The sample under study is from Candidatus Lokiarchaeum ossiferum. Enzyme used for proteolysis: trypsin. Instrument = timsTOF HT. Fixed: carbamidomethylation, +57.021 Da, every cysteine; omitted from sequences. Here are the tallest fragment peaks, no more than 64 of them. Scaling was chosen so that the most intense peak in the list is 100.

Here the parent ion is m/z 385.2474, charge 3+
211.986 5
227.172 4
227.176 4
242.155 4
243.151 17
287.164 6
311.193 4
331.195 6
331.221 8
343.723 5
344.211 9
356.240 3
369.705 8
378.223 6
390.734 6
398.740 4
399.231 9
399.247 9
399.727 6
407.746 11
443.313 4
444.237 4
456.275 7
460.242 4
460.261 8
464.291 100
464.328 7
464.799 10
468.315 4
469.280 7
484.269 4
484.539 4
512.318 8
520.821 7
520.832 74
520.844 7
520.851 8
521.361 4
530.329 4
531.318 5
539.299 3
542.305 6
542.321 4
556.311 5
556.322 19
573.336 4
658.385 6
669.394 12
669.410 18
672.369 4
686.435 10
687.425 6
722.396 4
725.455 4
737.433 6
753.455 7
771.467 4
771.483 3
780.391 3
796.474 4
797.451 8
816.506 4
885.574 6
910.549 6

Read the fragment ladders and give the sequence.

The precursor sits at m/z 385.2474 with charge 3+, so the neutral mass is 1152.720 Da.

Reading the y ions from the C-terminus, with water plus a proton (19.018) as the start:
y2 331.221: +312.203 = a gap consistent with R + R
y3 460.261: +129.040 = E
y4 573.336: +113.075 = L/I
y5 686.435: +113.099 = L/I
Last y -> MH+ (whole peptide): 467.29 = a stretch of undetermined residues

Beginning at a proton (1.007), read the b ions from the N-terminus:
b2 227.176: +226.169 = a gap consistent with L/I + L/I
b4 468.315: +241.139 = a gap that may be L/I + Q (this step gives no order)

These singly charged ions give only part of the sequence: {226.169}{241.139}LLE{312.203}. L stands for leucine or isoleucine, which have the same mass.

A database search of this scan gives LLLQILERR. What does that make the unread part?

226.169 Da is LL, whose residues add up to 226.168.
241.139 Da is LQ, whose residues add up to 241.143.
312.203 Da is RR, whose residues add up to 312.202.
Calculated mass 1152.734 Da; observed 1152.720 Da.

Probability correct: 0.90
Peak identities: 227.176: b2 | 331.221: y2 | 343.723: y5++ | 398.740: y6-H2O++ | 399.231: y6-NH3++ | 407.746: y6++ | 460.261: y3 | 464.291: y7++ | 468.315: b4 | 512.318: y8-NH3++ | 520.832: y8++ | 556.322: y4-NH3 | 573.336: y4 | 669.410: y5-NH3 | 686.435: y5 | 796.474: y6-H2O | 797.451: y6-NH3 | 910.549: y7-NH3